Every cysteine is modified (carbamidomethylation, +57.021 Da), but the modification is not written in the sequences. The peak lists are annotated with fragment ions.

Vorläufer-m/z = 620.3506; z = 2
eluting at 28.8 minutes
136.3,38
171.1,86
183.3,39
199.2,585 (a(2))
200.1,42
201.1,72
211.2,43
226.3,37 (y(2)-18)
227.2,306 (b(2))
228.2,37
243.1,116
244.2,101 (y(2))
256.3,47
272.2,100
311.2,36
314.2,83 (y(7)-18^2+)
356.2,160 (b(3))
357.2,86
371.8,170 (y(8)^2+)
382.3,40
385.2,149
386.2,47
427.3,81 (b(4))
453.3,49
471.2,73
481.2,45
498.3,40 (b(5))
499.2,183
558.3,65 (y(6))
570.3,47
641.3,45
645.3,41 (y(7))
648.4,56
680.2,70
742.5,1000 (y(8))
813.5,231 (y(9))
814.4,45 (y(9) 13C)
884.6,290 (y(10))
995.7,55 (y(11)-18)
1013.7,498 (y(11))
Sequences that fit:
1. LLEAAPSGSGLPK | 99%
Molecular formula: C55H94N14O18 | Theoretical neutral mass: 1238.6871 Da | Precursor mass error: -0.3 ppm | Protein: Puratrophin-1 (PLEKHG4, Q58EX7) | Observed mass: 1238.687 Da

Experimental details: Organisms in this study: Homo sapiens and Human coronavirus OC43. Sample details: strain: HEK293; material: cells. Protease: trypsin. Fragment spectra were generated by HCD and measured on Orbitrap Fusion Lumos. Fragment m/z values are accurate only to about 0.5.